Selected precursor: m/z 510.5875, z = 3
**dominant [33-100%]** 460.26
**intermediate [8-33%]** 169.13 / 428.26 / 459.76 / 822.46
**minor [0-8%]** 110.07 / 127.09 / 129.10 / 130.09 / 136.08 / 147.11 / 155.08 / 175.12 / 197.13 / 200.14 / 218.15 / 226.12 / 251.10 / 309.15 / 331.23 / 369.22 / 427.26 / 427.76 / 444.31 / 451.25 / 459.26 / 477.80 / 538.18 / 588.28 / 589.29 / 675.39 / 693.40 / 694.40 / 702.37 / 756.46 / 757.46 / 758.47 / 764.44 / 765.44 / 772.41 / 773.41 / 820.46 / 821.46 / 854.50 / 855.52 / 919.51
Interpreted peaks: 147.11 is y1 +K | 675.39 is y6 | 129.10 is y1-18 | 130.09 is y1-17 | 459.26 is y8-18^2 | 459.76 is y8-17^2 | 251.10 is a2 | 136.08 is imm. Y
Interpretation: DYTSGAM(ox)LTGELKK
Match confidence: 0.60
Other possibilities: AYLGDTSEAKEFAK (0.15)
Another sequence also explains some of the peaks.
Observed mass: 1528.741 Da

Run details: The sample analysed here came from Bos taurus. Sample details: strain: German Holstein; material: kidney cortex and medulla; medium: total mixed ration, 15% crude protein. Enzyme: trypsin. Instrument of acquisition: Q Exactive HF.